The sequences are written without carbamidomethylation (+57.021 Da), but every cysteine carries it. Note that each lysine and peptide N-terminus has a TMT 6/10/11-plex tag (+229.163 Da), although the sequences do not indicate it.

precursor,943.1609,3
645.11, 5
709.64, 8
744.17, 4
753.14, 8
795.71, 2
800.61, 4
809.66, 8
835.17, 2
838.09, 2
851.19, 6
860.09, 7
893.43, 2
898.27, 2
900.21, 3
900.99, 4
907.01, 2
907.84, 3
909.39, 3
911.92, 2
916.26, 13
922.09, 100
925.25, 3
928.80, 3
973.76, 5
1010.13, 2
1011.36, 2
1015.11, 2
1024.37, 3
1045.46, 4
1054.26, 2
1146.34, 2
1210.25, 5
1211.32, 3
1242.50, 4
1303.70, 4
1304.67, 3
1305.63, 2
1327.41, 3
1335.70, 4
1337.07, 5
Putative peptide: DSLEKQEESITVQTM[+15.9949]MNTLR
Estimated probability: 50%
Could also be: DSLEKQEESITVQTMM[+15.9949]NTLR (50%)
The peaks do not settle the modification site.
Fragment matches for the first candidate:
645.11, 5 ?
709.64, 8 b8++
744.17, 4 ?
753.14, 8 b9++
795.71, 2 ?
800.61, 4 ?
809.66, 8 b10++
835.17, 2 ?
838.09, 2 ?
851.19, 6 ?
860.09, 7 b11++
893.43, 2 ?
898.27, 2 ?
900.21, 3 ?
900.99, 4 ?
907.01, 2 ?
907.84, 3 ?
909.39, 3 ?
911.92, 2 ?
916.26, 13 ?
922.09, 100 ?
925.25, 3 ?
928.80, 3 ?
973.76, 5 b13++
1010.13, 2 ?
1011.36, 2 ?
1015.11, 2 ?
1024.37, 3 ?
1045.46, 4 ?
1054.26, 2 ?
1146.34, 2 ?
1210.25, 5 ?
1211.32, 3 ?
1242.50, 4 ?
1303.70, 4 ?
1304.67, 3 ?
1305.63, 2 ?
1327.41, 3 b19++
1335.70, 4 ?
1337.07, 5 ?

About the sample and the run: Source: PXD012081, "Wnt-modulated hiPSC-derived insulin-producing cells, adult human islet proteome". Sample organism: Homo sapiens. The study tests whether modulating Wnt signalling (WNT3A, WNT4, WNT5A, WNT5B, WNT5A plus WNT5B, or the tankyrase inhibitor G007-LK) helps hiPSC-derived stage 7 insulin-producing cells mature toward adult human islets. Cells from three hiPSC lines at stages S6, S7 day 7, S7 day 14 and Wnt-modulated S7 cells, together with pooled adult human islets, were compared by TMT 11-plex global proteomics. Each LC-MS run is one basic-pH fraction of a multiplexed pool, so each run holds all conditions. Sample details: run type: fraction series; material: hiPSC-derived pancreatic endocrine cells and adult pancreatic islets (mixed in TMT pool); extract: basic pH reversed-phase peptide fraction. Proteolysis was carried out with trypsin. Acquisition details: instrument Orbitrap Fusion, fragmentation CID. Fragment m/z values are accurate only to about 0.5.